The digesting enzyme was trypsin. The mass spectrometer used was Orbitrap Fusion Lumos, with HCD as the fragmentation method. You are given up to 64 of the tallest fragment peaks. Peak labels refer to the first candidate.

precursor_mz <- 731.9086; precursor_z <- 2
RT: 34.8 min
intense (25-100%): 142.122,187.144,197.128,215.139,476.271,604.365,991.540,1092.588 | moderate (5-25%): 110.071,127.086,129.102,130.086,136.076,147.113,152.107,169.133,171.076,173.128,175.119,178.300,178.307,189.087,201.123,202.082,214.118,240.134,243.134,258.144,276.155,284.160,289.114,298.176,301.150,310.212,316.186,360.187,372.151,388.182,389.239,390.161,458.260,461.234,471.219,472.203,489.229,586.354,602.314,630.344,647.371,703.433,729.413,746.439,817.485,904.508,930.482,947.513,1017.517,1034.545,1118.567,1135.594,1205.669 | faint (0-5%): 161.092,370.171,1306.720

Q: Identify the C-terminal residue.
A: K, that is, lysine.

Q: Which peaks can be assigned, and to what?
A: 147.113 [y1+]; 276.155 [y2+]; 389.239 [y3+]; 476.271 [y4+]; 647.371 [y5+]; 746.439 [y6+]; 947.513 [y8+]; 1034.545 [y9+]; 1135.594 [y10+]; 215.139 [b2+]; 129.102 [y1-H2O+]; 130.086 [y1-NH3+]; 258.144 [y2-H2O+]; 458.260 [y4-H2O+]; 630.344 [y5-NH3+]; 729.413 [y6-NH3+]; 930.482 [y8-NH3+]; 1017.517 [y9-NH3+]; 1118.567 [y10-NH3+]; 197.128 [b2-H2O+]; 310.212 [b3-H2O+]; 187.144 [a2+]; 161.092 [int(TS-CO)]; 171.076 [int(TS-H2O)]; 173.128 [int(SL-CO)]; 189.087 [int(TS)]; 201.123 [int(SL)]; 202.082 [int(SN)]; 214.118 [int(NV)]; 243.134 [int(LE)]; 289.114 [int(SSN)]; 298.176 [int(TLT-H2O)]; 301.150 [int(SNV)]; 316.186 [int(TLT)]; 388.182 [int(SSNV)]; 390.161 [int(TSSN)]

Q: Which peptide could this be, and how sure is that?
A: ITLTSSNVK(+43.01)SLEK
Conf.: 0.85

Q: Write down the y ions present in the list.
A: y1, y2, y3, y4, y5, y6, y8, y9 and y10.

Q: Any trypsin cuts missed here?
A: Count: 0.

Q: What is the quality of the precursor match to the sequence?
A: The m/z should be 731.9092 in theory, so the error is -0.8 ppm.

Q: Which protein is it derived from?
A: Small ribosomal subunit protein uS10 (O3P69_019778, A0AAW0SXV4), residues 11 to 23.